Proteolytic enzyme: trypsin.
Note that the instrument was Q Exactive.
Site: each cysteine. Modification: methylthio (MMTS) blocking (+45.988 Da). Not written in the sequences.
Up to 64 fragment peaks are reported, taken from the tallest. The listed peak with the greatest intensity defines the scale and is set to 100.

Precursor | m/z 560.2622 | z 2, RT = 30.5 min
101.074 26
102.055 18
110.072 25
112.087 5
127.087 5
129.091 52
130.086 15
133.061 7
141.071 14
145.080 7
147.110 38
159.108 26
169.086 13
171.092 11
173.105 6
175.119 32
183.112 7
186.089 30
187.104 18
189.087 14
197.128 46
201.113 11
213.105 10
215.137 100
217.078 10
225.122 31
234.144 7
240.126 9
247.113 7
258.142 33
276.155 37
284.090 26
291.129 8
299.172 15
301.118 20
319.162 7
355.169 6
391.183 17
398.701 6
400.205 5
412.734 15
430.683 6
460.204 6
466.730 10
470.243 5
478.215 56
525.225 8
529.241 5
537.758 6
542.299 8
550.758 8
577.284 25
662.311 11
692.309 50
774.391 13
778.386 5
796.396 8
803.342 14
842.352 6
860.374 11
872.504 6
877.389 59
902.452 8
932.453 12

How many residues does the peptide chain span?
Number of residues: 10.

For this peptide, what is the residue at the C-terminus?
K, lysine.

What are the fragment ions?
147.110 y1 | 276.155 y2 | 391.183 y3 | 478.215 y4 | 577.284 y5 | 692.309 y6 | 877.389 y8 | 130.086 y1-NH3 | 258.142 y2-H2O | 460.204 y4-H2O | 803.342 y7-NH3 | 430.683 y8-NH3(2+) | 225.122 b2-H2O | 525.225 b5-H2O | 102.055 a1 | 215.137 a2 | 186.089 internal GQ | 299.172 internal LGQ

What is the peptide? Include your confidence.
ELGQDVSDEK 99%

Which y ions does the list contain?
y1, y2, y3, y4, y5, y6 and y8.

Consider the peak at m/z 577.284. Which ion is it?
The peak at m/z 577.284 is assigned to y5, which represents the last 5 residues (VSDEK), charge 1+.